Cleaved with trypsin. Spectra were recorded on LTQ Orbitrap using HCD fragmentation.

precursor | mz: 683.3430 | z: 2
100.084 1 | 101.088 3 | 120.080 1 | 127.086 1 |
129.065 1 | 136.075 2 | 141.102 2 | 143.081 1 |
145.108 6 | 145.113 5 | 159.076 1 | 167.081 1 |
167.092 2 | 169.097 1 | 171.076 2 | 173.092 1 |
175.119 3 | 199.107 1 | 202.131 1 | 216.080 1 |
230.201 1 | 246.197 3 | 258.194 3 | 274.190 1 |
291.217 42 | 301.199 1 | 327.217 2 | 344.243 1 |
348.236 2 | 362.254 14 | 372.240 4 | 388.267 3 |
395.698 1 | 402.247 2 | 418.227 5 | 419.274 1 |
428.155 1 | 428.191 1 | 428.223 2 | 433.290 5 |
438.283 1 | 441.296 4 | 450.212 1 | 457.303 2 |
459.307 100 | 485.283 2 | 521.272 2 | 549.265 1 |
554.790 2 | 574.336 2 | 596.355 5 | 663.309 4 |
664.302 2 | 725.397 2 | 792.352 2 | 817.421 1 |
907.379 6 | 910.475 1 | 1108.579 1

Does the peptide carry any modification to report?
Reportable modification: yes; an iTRAQ 4-plex tag on the N-terminus, carbamidomethylation on C2 and an iTRAQ 4-plex tag on K9.

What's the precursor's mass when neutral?
1364.671 Da = 2 × (m/z − 1.00728).

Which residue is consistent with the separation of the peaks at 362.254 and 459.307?
The separation is 97.053, consistent with proline (P) at residue mass 97.053.

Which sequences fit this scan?
- (itraq4)-IC(cam)MNEDPAK(itraq4) [99%]

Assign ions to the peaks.
y3 = 459.307, y1 = 291.217, y2 = 362.254, b6 = 907.379, b2 = 418.227, b4 = 663.309, y3-H2O = 441.296, b1 = 258.194, a3 = 521.272, b5 = 792.352, int(PA-CO) = 141.102, y4 = 574.336, y1-NH3 = 274.190, b3 = 549.265, y6 = 817.421, int(PA) = 169.097, y2-H2O = 344.243, a1 = 230.201

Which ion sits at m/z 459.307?
m/z 459.307 corresponds to y3, i.e. the last 3 residues (PAK), charge 1+.

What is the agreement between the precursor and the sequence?
Computed m/z 683.3409, giving +3.1 ppm error.

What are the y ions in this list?
y1, y2, y3, y4 and y6.

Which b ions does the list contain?
b1, b2, b3, b4, b5 and b6.